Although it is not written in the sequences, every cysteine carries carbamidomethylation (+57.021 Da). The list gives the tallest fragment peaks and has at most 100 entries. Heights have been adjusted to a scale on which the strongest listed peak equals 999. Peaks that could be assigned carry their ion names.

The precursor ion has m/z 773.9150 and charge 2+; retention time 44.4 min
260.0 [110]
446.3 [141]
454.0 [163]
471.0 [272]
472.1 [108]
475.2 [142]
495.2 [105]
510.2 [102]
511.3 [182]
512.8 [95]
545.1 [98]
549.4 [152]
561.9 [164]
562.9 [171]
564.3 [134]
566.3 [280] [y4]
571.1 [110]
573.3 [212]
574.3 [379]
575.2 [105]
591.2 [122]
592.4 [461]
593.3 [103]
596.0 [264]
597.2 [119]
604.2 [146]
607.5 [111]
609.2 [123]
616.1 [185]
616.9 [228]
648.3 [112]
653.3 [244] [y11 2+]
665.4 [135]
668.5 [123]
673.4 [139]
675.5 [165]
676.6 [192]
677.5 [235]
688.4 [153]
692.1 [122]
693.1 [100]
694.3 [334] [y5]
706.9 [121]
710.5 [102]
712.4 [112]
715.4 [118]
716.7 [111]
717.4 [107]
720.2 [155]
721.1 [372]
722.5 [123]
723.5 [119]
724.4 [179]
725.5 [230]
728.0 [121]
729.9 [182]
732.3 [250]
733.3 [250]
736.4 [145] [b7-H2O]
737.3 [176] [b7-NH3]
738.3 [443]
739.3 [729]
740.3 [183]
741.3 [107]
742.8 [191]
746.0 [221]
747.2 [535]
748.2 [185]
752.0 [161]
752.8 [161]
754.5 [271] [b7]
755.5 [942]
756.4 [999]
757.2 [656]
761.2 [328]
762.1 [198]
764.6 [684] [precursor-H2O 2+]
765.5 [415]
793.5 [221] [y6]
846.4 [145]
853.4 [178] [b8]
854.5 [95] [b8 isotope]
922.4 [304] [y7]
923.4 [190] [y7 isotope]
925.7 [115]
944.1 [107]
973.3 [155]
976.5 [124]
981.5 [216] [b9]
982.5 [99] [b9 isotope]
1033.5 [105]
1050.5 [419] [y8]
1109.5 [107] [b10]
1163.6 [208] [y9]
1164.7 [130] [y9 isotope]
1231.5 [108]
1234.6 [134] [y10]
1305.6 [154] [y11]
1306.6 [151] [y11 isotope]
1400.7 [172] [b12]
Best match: LQAALQEVQQQYK
Match confidence: high
Mods: none
Formula: C68H111N19O22
Calculated mass: 1545.8151 Da
Matched intensity: 23%
Bonds covered: 10 of 12
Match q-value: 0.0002
Residues the ladder does not order: L1-Q2, Q11-Y12

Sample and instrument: For digestion, trypsin was used. Fragmentation was done with CID. Fragment tolerance: 0.5 m/z.